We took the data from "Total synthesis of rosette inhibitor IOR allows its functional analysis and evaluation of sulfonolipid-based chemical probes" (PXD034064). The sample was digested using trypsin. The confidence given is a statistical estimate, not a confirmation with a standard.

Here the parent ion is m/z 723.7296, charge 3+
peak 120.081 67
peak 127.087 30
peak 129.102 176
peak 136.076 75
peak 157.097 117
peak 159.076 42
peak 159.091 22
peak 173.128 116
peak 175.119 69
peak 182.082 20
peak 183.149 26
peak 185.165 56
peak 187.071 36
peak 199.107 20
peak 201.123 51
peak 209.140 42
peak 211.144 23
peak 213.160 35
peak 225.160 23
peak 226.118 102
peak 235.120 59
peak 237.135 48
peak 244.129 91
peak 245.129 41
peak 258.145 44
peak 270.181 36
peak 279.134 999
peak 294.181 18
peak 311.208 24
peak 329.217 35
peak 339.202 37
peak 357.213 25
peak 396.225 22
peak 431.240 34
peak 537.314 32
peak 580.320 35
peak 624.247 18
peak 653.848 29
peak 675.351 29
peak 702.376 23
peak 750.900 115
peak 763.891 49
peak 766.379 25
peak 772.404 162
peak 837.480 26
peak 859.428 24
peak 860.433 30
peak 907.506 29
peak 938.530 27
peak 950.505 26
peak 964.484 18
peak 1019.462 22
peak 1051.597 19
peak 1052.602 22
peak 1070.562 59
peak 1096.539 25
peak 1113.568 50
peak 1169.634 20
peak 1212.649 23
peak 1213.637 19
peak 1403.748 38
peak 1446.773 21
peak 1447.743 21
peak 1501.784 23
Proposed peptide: GVSLGVLPPHVYAIADK(carb)AYR
Confidence: leaning, 70%
Other contenders: none of these [doubtful, 30%]
Neutral mass: 2168.167 Da
Peak assignments: 129.102 -> a2+; 136.076 -> imm Y; 157.097 -> b2+; 175.119 -> y1+; 226.118 -> b3-H2O+; 244.129 -> b3+; 258.145 -> internal-SLG; 270.181 -> internal-LGV; 329.217 -> a4+; 339.202 -> b4-H2O+; 357.213 -> b4+; 396.225 -> b5-H2O+; 431.240 -> internal-PPHV; 580.320 -> y4+; 675.351 -> y11++; 763.891 -> y13-NH3++; 766.379 -> y6+; 772.404 -> y13++; 907.506 -> b18-H2O++; 950.505 -> y8+; 1096.539 -> y9-NH3+; 1113.568 -> y9+